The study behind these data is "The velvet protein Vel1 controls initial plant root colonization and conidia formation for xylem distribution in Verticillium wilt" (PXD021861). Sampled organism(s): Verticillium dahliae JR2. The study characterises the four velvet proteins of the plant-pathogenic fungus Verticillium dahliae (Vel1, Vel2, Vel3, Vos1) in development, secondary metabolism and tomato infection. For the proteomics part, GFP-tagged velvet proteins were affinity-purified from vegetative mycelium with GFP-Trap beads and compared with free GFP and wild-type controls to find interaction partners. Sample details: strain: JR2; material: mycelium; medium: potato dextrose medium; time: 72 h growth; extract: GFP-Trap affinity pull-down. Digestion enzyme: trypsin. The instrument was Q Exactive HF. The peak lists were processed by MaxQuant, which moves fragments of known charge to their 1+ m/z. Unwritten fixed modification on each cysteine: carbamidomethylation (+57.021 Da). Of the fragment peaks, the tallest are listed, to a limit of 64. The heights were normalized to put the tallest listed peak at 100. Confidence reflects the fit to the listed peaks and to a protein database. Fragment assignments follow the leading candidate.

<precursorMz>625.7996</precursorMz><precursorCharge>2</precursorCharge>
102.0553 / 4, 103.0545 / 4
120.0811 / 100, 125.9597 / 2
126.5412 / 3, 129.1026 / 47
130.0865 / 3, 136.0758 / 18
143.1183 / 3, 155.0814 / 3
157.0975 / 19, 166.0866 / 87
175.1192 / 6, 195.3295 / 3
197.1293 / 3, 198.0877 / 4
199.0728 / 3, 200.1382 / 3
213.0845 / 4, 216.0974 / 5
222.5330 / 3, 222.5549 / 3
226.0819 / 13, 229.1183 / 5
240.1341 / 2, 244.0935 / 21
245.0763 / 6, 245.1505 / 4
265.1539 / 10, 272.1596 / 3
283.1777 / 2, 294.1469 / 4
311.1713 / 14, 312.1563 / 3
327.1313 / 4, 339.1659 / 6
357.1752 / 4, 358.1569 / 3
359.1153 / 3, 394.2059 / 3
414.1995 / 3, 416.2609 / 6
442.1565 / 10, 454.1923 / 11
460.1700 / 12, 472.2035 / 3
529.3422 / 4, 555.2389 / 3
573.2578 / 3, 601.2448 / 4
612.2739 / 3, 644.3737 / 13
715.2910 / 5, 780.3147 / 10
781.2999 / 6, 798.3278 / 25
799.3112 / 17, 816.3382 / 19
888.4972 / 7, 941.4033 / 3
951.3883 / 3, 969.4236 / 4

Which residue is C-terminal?
Phenylalanine, F.

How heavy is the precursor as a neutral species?
Computed: 1249.585 Da. Method: (m/z − 1.00728) × 2.

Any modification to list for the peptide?
None.

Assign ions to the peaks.
166.0866 (y1) | 265.1539 (y2) | 244.0935 (b2) | 357.1752 (b3) | 472.2035 (b4) | 601.2448 (b5) | 715.2910 (b6) | 816.3382 (b7) | 226.0819 (b2-H2O) | 339.1659 (b3-H2O) | 454.1923 (b4-H2O) | 798.3278 (b7-H2O) | 799.3112 (b7-NH3) | 969.4236 (b9-NH3) | 102.0553 (a1) | 216.0974 (a2) | 129.1026 (internal-GV-CO) | 157.0975 (internal-GV) | 229.1183 (internal-ID) | 245.0763 (internal-DE) | 272.1596 (internal-TIG) | 460.1700 (internal-DENT) | 120.0811 (imm F)

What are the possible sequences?
ENIDENTIGVF (prob. 99%)

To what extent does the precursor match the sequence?
Referenced to the computed m/z of 625.7986, the error is +1.6 ppm.

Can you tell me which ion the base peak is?
The signal at m/z 120.0811 is annotated imm F: the immonium ion of phenylalanine.

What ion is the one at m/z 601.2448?
m/z 601.2448 = b5; the first 5 residues (ENIDE), charge 1+.